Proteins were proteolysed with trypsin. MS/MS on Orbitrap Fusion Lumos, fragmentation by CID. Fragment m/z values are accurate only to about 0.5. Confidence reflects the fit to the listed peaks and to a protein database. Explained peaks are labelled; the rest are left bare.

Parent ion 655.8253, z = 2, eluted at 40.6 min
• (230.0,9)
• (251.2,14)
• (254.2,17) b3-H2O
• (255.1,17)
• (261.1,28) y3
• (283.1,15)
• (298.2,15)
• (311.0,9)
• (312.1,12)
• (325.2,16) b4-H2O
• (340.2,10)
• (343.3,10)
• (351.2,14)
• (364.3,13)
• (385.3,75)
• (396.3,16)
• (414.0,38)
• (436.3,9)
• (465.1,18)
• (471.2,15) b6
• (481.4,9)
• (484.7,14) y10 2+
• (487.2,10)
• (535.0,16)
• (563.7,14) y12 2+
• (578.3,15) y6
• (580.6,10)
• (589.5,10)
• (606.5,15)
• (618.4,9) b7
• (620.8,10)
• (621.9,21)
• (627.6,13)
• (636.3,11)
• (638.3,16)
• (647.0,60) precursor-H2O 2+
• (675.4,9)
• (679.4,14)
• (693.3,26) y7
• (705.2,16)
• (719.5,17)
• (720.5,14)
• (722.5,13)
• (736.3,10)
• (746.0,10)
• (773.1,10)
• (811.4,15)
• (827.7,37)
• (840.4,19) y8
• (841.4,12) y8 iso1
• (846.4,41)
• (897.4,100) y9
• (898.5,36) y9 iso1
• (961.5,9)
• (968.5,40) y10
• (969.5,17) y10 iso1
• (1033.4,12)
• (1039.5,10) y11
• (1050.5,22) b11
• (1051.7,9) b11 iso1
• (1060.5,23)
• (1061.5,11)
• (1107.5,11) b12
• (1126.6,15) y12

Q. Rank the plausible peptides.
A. ALSAAGFDM[Oxidation]GIGGK
Conf.: 0.99

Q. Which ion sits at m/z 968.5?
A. m/z 968.5 = y10; the last 10 residues (AGFDMGIGGK), charge 1+.

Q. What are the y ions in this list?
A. y3, y6, y7, y8, y9, y10, y11 and y12.